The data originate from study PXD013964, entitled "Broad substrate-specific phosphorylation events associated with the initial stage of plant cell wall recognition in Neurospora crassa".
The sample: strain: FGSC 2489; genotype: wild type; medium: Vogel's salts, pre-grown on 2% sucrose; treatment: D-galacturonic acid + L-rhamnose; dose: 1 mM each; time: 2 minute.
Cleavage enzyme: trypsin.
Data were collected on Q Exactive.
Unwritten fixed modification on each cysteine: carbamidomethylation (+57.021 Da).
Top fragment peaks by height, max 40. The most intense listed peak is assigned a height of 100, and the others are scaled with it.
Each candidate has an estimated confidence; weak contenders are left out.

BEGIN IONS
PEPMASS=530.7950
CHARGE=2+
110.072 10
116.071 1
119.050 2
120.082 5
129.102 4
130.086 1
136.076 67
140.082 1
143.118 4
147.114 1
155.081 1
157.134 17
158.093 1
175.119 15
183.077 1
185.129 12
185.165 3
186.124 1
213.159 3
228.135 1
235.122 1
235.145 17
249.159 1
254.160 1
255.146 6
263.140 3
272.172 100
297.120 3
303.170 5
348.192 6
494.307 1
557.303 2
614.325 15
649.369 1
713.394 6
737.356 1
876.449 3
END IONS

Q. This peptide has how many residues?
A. Its length is 10 residues.

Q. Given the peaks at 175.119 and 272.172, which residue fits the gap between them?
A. The spacing of 97.053 matches proline (P), whose residue mass is 97.053.

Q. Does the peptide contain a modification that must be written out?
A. None to report.

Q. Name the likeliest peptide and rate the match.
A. ALYVGGLDPR
Confidence: almost certain
Could also be: none

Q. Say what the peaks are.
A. 136.076 Imm-Y, 157.134 a2, 158.093 y1-NH3, 175.119 y1, 185.129 b2, 228.135 internal-GGL, 235.145 internal-YV-CO, 254.160 y2-H2O, 255.146 y2-NH3, 263.140 internal-YV, 272.172 y2, 348.192 b3, 557.303 y5, 614.325 y6, 713.394 y7, 876.449 y8